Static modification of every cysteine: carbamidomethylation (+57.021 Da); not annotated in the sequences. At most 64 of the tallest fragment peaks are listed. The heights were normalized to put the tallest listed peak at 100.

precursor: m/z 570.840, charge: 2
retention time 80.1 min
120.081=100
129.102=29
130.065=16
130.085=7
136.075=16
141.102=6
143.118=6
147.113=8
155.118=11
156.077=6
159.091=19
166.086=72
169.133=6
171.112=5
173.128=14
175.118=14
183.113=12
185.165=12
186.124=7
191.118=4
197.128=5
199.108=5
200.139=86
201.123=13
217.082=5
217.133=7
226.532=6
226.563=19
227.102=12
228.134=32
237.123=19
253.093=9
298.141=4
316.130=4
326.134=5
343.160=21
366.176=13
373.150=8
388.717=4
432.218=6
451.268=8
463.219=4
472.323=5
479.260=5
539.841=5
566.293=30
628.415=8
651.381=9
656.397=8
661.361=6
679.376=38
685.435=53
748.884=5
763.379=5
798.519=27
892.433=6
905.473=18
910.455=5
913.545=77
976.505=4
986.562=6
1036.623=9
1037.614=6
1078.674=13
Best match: NIDIGGVALLR (confidence 0.99)
Elemental formula: C50H89N15O15
Calculated mass: 1139.6663 Da
Matched intensity: 33%
Bond coverage: 6 of 10
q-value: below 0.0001
From protein: AICAR transformylase/IMP cyclohydrolase PurH (Ferpe_1480, H9UDF6)
Location: 122-132
Protein's organism: Fervidobacterium pennivorans
Neutral mass: 1139.665 Da
Specificity: one end was not made by the enzyme
Order not fixed by the main ion series: N1-I2, G6-V7, A8-L10
Peak assignments:
  175.118 y1
  200.139 a2
  228.134 b2
  326.134 b3-NH3
  343.160 b3
  472.323 y4
  628.415 y6
  685.435 y7
  798.519 y8
  913.545 y9

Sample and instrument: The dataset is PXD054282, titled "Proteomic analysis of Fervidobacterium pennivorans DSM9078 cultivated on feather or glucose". The sample was taken from Fervidobacterium pennivorans DSM 9078. Experimental condition: strain: DSM 9078; genome: CP003260. Protein cleavage by trypsin. Mass spectrometer used: Orbitrap Exploris 480.